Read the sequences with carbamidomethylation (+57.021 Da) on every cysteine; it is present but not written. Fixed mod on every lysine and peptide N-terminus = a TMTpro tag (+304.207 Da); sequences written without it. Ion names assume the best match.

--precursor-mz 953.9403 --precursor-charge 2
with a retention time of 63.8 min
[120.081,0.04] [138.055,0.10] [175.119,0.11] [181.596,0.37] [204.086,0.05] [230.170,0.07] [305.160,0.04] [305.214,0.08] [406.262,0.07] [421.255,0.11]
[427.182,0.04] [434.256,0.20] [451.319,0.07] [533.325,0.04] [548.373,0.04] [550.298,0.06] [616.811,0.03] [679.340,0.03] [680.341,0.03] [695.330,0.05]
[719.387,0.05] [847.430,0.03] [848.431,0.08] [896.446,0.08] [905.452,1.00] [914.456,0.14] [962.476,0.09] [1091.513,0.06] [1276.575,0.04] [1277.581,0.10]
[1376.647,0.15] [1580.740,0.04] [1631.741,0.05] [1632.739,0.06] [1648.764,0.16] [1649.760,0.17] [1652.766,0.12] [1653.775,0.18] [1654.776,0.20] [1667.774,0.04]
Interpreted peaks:
175.119	y1 +R
421.255	y3 +VF
550.298	y4 +E
679.340	y5 +E
434.256	b1 +E
533.325	b2 +V
719.387	b4 +GE
848.431	b5 +E
962.476	b6 +N
305.160	y2-NH3
847.430	y7-H3PO4
1276.575	y11-H3PO4
406.262	a1
120.081	immonium F
305.214	cleaved tag
First choice: EVGEENVS[Phospho]EEVFR
Match confidence: secure
Lower-ranked matches: nothing close
Molecular formula: C72[13C]7H125N18[15N]2O32P | Calculated mass: 1905.8682 Da | Precursor error: -1.1 ppm | Backbone bonds with an ion: 9 of 12 | Protein match: Histidine-rich calcium-binding protein (Hrc, Q9WVE4) | Stretches of unproven order: G3-E4, V7-S8, V11-F12

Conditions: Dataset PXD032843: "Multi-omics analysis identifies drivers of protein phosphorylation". Organism of origin: Mus musculus. Sample conditions: strain: Collaborative Cross strains (mixed in multiplex); material: heart; treatment: fasted 6 hours; extract: Fe-NTA phosphopeptide enrichment; multiplexed samples: male and female mice of 58 Collaborative Cross strains plus pooled reference. Protein digestion was performed with trypsin. Fragmented by HCD.